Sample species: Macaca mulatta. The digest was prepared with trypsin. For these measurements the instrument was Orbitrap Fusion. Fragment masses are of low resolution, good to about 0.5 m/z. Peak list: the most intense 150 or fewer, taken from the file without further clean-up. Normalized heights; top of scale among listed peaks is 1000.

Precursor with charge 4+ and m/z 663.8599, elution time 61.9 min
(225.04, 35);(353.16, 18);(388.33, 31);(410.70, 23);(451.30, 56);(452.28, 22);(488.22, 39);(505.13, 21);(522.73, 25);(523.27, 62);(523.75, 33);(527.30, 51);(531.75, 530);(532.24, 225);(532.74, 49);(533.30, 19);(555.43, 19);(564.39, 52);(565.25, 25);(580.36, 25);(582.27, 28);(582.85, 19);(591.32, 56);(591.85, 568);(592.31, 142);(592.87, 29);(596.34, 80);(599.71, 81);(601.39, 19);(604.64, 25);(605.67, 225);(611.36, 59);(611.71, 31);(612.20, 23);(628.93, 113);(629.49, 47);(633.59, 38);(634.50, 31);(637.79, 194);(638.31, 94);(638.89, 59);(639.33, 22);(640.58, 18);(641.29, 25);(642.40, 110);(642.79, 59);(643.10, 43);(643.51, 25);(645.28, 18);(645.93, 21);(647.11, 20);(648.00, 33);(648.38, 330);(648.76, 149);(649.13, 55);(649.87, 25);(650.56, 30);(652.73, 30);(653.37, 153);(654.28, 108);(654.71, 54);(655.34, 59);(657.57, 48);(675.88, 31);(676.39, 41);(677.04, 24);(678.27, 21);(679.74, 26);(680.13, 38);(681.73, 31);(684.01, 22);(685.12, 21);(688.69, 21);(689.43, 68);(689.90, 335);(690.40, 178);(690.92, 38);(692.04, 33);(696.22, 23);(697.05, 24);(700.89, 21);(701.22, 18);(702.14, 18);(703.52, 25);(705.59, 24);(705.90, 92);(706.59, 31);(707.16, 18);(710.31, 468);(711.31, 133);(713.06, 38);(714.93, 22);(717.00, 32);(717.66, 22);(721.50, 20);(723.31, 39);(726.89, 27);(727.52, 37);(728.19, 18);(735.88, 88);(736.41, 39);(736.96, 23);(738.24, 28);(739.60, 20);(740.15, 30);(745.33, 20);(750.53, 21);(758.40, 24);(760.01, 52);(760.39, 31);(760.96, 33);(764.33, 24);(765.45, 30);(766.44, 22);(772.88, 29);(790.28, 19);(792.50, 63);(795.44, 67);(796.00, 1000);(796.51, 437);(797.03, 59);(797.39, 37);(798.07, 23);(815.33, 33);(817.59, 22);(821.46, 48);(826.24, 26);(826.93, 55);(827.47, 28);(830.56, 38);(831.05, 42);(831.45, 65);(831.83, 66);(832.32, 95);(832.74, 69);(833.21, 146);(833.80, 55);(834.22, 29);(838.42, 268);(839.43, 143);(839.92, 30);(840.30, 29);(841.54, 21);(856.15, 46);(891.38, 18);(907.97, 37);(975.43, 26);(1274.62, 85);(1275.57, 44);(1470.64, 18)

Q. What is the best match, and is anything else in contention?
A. (+304.21)-SATWK(+304.21)PVPDSHQGPAFYR
Certainty: 99%

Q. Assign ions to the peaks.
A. 796.00 (b9^2), 591.85 (b5^2), 531.75 (y9^2), 710.31 (y6), 689.90 (b7^2), 648.38 (b12^3), 838.42 (y7), 605.67 (b11^3), 637.79 (y11^2), 653.37 (y5), 711.31 (y6 isotope), 628.93 (y11-H2O^2), 735.88 (y13^2), 1274.62 (y11), 564.39 (b3), 1275.57 (y11 isotope), 975.43 (y8), 565.25 (b3 isotope), 750.53 (b4), 1470.64 (y13)

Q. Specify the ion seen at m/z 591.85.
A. Peak m/z 591.85 -> b5^2: the first 5 residues (SATWK), charge 2+.

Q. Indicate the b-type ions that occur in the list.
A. b3, b4, b5, b7, b9, b11 and b12.